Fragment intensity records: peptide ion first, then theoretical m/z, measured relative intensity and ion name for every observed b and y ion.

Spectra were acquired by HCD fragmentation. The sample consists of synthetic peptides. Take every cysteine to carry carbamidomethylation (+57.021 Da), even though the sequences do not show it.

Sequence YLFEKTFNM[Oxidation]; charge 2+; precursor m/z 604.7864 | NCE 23
166.05 : 9 y1
277.15 : 64 b2
280.10 : 8 y2
424.22 : 7 b3
427.16 : 2 y3
466.71 : 18 y7^2
522.26 : 1 b8^2
523.25 : 6 y8^2
528.21 : 3 y4
553.27 : 4 b4
656.31 : 12 y5
681.36 : 1 b5
782.41 : 2 b6
785.35 : 20 y6
929.48 : 4 b7
932.42 : 100 y7
1043.52 : 6 b8
1045.50 : 6 y8

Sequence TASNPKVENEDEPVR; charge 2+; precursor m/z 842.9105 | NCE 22
371.24 : 28 y3
374.17 : 10 b4
500.28 : 100 y4
599.31 : 12 b6
615.31 : 16 y5
656.33 : 61 y11^2
698.38 : 22 b7
713.35 : 16 y12^2
756.87 : 46 y13^2
827.43 : 14 b8
858.40 : 12 y7
987.44 : 32 y8
1070.51 : 16 b10
1086.51 : 23 y9
1185.54 : 70 b11
1311.65 : 31 y11
1314.58 : 19 b12

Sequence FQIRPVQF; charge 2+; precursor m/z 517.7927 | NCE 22
166.09 : 28 y1
276.13 : 71 b2
294.14 : 13 y2
321.69 : 1 b5^2
371.22 : 6 b6^2
389.22 : 7 b3
435.25 : 100 b7^2
444.26 : 4 y7^2
490.27 : 11 y4
545.32 : 15 b4
646.37 : 20 y5
741.44 : 34 b6
759.45 : 70 y6
869.50 : 39 b7
887.51 : 5 y7

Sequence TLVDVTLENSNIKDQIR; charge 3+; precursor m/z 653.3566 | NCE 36
175.12 : 18 y1
215.14 : 100 b2
288.20 : 5 y2
314.21 : 4 b3
386.74 : 1 y6^2
416.26 : 37 y3
429.23 : 11 b4
443.76 : 1 y7^2
487.27 : 4 y8^2
528.30 : 2 b5
531.29 : 23 y4
544.30 : 11 y9^2
608.82 : 13 y10^2
659.38 : 30 y5
665.36 : 14 y11^2
715.88 : 17 y12^2
765.42 : 6 y13^2
772.47 : 11 y6
822.93 : 5 y14^2
872.47 : 3 y15^2
886.51 : 14 y7
973.54 : 23 y8
1072.55 : 1 b10
1087.59 : 32 y9
1216.63 : 32 y10
1329.71 : 12 y11
1430.76 : 8 y12